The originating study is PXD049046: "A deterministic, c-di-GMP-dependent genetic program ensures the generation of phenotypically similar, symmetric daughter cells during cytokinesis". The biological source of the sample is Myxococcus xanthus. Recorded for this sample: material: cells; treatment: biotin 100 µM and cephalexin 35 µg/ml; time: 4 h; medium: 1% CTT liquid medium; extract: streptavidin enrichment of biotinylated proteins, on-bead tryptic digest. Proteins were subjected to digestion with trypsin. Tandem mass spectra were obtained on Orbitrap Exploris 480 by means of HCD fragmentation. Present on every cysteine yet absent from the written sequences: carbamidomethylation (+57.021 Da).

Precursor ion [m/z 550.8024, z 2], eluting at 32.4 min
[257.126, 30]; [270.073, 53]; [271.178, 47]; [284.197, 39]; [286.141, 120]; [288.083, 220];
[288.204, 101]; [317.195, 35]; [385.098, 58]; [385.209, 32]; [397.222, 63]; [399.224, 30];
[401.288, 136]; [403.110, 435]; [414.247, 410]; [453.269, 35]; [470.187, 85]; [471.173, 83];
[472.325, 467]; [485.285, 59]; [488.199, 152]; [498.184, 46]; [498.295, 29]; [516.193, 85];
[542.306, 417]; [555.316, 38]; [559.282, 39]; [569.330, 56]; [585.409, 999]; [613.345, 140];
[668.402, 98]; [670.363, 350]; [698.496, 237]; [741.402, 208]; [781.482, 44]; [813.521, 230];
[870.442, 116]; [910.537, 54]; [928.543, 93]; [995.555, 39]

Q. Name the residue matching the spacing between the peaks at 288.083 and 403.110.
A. Taking the difference yields 115.027, in agreement with aspartate (D), residue mass 115.027.

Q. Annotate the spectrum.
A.
mz,ion
270.073,b3-H2O
271.178,y2-NH3
288.083,b3
288.204,y2
385.098,b4-H2O
401.288,y3
403.110,b4
472.325,y4
488.199,a5
498.184,b5-H2O
516.193,b5
585.409,y5
698.496,y6
813.521,y7
910.537,y8-H2O
928.543,y8

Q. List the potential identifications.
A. DGDDILALIR [confident]